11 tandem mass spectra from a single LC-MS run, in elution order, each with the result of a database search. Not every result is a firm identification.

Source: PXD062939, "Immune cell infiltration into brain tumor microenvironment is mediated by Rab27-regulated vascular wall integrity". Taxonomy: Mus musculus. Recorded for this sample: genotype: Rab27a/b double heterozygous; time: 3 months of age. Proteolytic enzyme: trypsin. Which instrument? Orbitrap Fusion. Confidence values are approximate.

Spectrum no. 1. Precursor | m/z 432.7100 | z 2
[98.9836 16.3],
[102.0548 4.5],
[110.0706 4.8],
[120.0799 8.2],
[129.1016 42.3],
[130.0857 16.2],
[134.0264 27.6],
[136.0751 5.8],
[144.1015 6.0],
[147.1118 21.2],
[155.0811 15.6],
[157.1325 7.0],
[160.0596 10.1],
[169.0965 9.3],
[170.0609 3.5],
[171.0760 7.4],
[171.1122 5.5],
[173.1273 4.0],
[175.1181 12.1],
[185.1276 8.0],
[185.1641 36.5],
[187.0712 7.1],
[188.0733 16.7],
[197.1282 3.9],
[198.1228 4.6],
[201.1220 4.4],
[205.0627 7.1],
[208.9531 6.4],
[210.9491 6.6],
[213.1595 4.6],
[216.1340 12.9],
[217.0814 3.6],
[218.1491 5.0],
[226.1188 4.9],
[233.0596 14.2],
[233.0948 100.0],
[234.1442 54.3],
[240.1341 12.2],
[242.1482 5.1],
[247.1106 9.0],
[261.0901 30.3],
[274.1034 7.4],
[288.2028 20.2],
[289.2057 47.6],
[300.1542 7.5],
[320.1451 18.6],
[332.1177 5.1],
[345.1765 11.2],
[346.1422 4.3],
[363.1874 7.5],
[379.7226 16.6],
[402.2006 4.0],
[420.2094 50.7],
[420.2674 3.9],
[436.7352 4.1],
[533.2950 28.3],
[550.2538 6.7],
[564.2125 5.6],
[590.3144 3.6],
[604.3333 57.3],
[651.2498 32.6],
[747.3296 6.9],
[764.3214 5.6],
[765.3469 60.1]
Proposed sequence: VC[+58.0055]ALGESK (0.90)
Protein match: WD repeat-containing protein 1 (Wdr1, O88342)
Interpreted peaks:
102.0548,immonium E
129.1016,y1-H2O
130.0857,y1-NH3
147.1118,y1
157.1325,int AL-CO
171.1122,int LG
185.1276,int AL
187.0712,int GE
205.0627,int C[+58.0055]A-CO
216.1340,y2-H2O
217.0814,int ES
233.0596,int C[+58.0055]A
233.0948,a2
234.1442,y2
242.1482,int ALG
261.0901,b2
274.1034,int GES
300.1542,int LGE
345.1765,y3-H2O
346.1422,int C[+58.0055]AL
363.1874,y3
402.2006,y4-H2O
420.2094,y4
533.2950,y5
604.3333,y6
747.3296,y7-H2O
765.3469,y7

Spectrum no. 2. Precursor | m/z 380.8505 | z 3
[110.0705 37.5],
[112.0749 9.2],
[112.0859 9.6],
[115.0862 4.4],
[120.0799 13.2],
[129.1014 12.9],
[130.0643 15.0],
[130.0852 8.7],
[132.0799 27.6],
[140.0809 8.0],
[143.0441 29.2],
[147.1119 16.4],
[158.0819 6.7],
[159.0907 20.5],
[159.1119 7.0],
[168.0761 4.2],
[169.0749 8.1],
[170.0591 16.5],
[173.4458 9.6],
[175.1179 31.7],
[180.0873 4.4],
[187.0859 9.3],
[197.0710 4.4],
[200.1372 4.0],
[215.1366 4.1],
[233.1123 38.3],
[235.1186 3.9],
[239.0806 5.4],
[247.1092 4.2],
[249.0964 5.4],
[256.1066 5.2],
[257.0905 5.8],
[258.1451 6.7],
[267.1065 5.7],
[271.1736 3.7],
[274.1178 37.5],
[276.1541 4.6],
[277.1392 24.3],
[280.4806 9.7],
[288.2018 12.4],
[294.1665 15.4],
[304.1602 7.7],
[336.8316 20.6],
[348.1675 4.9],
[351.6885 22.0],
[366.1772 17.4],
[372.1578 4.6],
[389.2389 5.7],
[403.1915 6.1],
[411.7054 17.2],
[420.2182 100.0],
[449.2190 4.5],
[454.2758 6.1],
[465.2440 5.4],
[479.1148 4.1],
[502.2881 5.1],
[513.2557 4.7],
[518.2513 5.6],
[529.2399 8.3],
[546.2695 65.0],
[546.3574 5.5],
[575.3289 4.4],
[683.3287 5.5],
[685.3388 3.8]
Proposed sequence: DWHRPC[+58.0055]LR (0.90)
Protein match: Cysteine-rich protein 2 (Crip2, Q9DCT8)
Interpreted peaks:
110.0705,immonium H
112.0859,immonium R-NH3
159.0907,immonium W
175.1179,y1
271.1736,y2-NH3
274.1178,a2
280.4806,y6^3
288.2018,y2
294.1665,int HR
351.6885,y5^2
372.1578,int PC[+58.0055]L
411.7054,y6-NH3^2
420.2182,y6^2
449.2190,y3
513.2557,y7^2
529.2399,y4-NH3
546.2695,y4
685.3388,y5-NH3

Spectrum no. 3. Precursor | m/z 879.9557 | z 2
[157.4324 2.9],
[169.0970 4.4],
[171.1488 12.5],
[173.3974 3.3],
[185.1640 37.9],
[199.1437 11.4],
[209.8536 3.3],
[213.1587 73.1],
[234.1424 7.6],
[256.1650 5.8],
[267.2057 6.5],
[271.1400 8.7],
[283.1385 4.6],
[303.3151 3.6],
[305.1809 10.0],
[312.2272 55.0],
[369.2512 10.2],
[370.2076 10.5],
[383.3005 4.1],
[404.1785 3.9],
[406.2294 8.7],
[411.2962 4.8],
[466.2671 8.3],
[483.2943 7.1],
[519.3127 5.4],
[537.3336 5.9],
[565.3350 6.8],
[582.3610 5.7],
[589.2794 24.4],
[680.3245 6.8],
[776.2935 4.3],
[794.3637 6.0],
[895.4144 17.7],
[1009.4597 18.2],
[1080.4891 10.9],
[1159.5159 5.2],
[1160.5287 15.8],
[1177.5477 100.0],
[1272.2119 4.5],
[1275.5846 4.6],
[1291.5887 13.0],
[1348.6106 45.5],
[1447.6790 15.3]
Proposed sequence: VIVVGNPANTNC[+58.0055]LTASK (0.90)
Protein match: Malate dehydrogenase, cytoplasmic (Mdh1, P14152)
Interpreted peaks:
169.0970,int PA
171.1488,int VV-CO
185.1640,a2
199.1437,int VV
213.1587,b2
234.1424,y2
256.1650,int VVG
271.1400,int VGN
283.1385,int NPA
305.1809,y3
312.2272,b3
369.2512,int IVVG
370.2076,int VVGN
383.3005,a4
406.2294,y4
411.2962,b4
519.3127,y5
565.3350,b6-NH3
582.3610,b6
589.2794,y11^2
680.3245,y6
794.3637,y7
895.4144,y8
1009.4597,y9
1080.4891,y10
1160.5287,y11-NH3
1177.5477,y11
1291.5887,y12
1348.6106,y13
1447.6790,y14

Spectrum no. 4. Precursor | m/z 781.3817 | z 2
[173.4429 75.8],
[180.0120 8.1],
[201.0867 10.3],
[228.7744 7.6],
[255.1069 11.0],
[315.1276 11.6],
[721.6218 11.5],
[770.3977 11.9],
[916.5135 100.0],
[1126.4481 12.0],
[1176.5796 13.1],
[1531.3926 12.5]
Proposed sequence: AENAC[+58.0055]VPPFTVEVK (0.90)
Protein match: Glycine amidinotransferase, mitochondrial (Gatm, Q9D964)
Interpreted peaks:
201.0867,b2
315.1276,b3
916.5135,y8
1176.5796,y10

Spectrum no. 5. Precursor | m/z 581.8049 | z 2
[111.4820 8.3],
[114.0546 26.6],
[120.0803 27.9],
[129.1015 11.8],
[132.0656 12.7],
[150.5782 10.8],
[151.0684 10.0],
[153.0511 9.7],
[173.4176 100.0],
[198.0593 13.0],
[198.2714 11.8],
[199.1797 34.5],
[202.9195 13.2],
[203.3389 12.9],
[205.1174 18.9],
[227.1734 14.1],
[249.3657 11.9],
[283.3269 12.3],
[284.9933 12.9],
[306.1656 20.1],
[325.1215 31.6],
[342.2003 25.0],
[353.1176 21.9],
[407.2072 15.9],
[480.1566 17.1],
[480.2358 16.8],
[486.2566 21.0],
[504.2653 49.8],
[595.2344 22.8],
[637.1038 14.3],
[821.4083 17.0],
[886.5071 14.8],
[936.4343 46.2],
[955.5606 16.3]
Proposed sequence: ILDILGETC[+58.0055]K (0.90)
Interpreted peaks:
129.1015,y1-H2O
199.1797,a2
227.1734,b2
342.2003,b3
595.2344,y5
821.4083,y7
936.4343,y8

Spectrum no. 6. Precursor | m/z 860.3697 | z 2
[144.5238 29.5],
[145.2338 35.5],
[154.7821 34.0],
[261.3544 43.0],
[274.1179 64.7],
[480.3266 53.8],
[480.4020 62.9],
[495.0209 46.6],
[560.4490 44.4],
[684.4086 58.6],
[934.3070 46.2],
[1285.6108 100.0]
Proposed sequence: SWC[+58.0055]PDC[+58.0055]VEAEPVIR (0.60)
Interpreted peaks:
274.1179,b2
684.4086,y6
1285.6108,y11

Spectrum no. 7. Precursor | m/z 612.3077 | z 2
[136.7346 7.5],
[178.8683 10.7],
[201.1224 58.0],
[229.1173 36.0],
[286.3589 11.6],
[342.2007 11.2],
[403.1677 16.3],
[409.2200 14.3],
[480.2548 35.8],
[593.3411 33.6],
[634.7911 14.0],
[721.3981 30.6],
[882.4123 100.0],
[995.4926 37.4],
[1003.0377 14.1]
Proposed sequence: DIIC[+58.0055]QIAYAR (0.90)
Protein match: Large ribosomal subunit protein uL18 (Rpl5, P47962)
Interpreted peaks:
201.1224,a2
229.1173,b2
342.2007,b3
409.2200,y3
480.2548,y4
593.3411,y5
721.3981,y6
882.4123,y7
995.4926,y8

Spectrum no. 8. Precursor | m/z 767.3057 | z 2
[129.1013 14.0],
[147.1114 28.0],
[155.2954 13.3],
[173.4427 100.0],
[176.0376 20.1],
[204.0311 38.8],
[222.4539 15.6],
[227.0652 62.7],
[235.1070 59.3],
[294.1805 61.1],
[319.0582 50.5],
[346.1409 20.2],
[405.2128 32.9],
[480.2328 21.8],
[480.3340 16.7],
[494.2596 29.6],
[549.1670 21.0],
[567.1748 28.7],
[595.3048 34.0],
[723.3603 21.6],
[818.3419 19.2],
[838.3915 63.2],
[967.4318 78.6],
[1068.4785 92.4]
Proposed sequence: [+42.0106]-C[+58.0055]DFTEDQTAEFK (0.90)
Protein match: Myosin light polypeptide 6 (Myl6, Q60605)
Interpreted peaks:
129.1013,y1-H2O
147.1114,y1
176.0376,a1
204.0311,b1
294.1805,y2
319.0582,b2
405.2128,y3-H2O
494.2596,y4
549.1670,b4-H2O
567.1748,b4
595.3048,y5
723.3603,y6
838.3915,y7
967.4318,y8
1068.4785,y9

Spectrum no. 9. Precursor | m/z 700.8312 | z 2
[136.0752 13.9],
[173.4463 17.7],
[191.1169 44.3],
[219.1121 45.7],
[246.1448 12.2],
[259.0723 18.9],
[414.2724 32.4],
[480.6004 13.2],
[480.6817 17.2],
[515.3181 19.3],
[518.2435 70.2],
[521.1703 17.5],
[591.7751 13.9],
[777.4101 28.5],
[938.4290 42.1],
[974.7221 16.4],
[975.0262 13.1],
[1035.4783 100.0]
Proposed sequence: AFFPC[+58.0055]FDTPAVK (0.90)
Protein match: Aminopeptidase B (Rnpep, Q8VCT3)
Interpreted peaks:
191.1169,a2
219.1121,b2
259.0723,int PC[+58.0055]
414.2724,y4
515.3181,y5
518.2435,y9^2
521.1703,int PC[+58.0055]FD
591.7751,y10^2
777.4101,y7
938.4290,y8
1035.4783,y9

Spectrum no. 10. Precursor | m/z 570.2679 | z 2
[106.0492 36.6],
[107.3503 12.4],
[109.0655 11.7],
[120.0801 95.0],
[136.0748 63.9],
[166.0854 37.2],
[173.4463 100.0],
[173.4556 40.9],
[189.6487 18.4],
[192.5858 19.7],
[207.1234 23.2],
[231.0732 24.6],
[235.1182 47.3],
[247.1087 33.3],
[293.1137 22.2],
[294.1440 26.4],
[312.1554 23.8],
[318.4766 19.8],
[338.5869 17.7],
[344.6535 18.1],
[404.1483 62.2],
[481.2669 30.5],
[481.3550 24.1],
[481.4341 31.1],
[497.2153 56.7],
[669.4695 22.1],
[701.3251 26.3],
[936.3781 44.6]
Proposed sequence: LC[+58.0055]ELLSEQF (0.90)
Protein match: AP-2 complex subunit alpha-2 (Ap2a2, P17427)
Interpreted peaks:
120.0801,immonium F
166.0854,y1
247.1087,a2
294.1440,y2
404.1483,b3

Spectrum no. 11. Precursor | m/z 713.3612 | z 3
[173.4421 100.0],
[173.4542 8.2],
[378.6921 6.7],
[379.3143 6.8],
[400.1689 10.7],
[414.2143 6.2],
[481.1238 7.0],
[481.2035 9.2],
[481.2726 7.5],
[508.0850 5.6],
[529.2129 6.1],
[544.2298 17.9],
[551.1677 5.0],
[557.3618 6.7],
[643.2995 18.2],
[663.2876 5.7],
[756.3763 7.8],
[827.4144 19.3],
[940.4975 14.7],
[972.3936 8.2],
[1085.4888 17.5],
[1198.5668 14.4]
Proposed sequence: GELSGHFEDLLLAIVHC[+58.0055]AR (0.90)
Protein match: Annexin A3 (Anxa3, O35639)
Interpreted peaks:
378.6921,y6^2
414.2143,y7^2
544.2298,y4
643.2995,y5
756.3763,y6
827.4144,y7
940.4975,y8
972.3936,b9
1085.4888,b10
1198.5668,b11